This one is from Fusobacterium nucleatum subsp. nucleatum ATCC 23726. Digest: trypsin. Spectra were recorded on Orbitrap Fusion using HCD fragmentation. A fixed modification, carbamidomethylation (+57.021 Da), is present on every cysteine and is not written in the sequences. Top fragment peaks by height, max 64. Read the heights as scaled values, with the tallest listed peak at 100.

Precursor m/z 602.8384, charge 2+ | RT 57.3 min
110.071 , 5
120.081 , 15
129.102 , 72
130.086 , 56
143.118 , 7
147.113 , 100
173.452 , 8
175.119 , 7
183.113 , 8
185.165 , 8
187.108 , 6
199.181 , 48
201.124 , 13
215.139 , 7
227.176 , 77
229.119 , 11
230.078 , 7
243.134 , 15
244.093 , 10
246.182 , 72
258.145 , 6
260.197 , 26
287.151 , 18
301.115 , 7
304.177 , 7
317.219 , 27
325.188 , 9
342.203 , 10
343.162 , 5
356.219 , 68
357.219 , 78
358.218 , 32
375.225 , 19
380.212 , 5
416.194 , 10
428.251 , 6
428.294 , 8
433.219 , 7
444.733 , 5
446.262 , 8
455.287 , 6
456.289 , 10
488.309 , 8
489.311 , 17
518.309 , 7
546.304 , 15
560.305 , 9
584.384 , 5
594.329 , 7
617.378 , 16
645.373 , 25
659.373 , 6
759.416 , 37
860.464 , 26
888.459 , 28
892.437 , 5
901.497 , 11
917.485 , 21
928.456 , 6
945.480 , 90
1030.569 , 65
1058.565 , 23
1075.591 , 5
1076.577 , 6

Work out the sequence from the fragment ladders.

The 2+ precursor at m/z 602.8384 corresponds to a neutral mass of 1203.662 Da.

y series, read from the C-terminus, beginning at water plus a proton (19.018):
y1 147.113: +128.095 = K
y2 260.197: +113.084 = L/I
y3 317.219: +57.022 = G
y4 446.262: +129.043 = E
y5 560.305: +114.043 = N
y6 659.373: +99.068 = V
y8 901.497: +242.124 = possibly E + L/I, or K + N
What is left from the last y ion to MH+: 303.17 = possibly F + R

The b ladder begins at 1.007 (a proton) and is read from the N-terminus:
b2 304.177: +303.170 = possibly F + R
b3 433.219: +129.042 = E
b4 546.304: +113.085 = L/I
b5 645.373: +99.069 = V
b6 759.416: +114.043 = N
b7 888.459: +129.043 = E
b8 945.480: +57.021 = G
b9 1058.565: +113.085 = L/I
From: last b ion; to: whole peptide (MH+ - H2O); difference: 128.09 = K

So far the sequence reads <303.170>ELVNEGLK, with masses in place of the unread parts. L stands for leucine or isoleucine, which have the same mass.

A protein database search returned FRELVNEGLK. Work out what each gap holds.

FR weighs 303.170, for the gap of 303.170.
Its calculated mass is 1203.661 Da, and the precursor gives 1203.662.

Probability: 0.99
Interpreted peaks: immonium F = 120.081, y1-H2O = 129.102, y1-NH3 = 130.086, y1 = 147.113, internal EL-CO = 215.139, internal EL = 243.134, internal NE = 244.093, y2 = 260.197, b2-NH3 = 287.151, internal NEG = 301.115, b2 = 304.177, y3 = 317.219, internal ELV = 342.203, internal VNE = 343.162, b6²⁺ = 380.212, b3-NH3 = 416.194, y4-H2O = 428.251, b3 = 433.219, b7²⁺ = 444.733, y4 = 446.262, a4 = 518.309, b4 = 546.304, y5 = 560.305, parent-NH3²⁺ = 594.329, a5 = 617.378, b5 = 645.373, y6 = 659.373, b6 = 759.416, a7 = 860.464, b7 = 888.459, y8 = 901.497, a8 = 917.485, b8-NH3 = 928.456, b8 = 945.480, a9 = 1030.569, b9 = 1058.565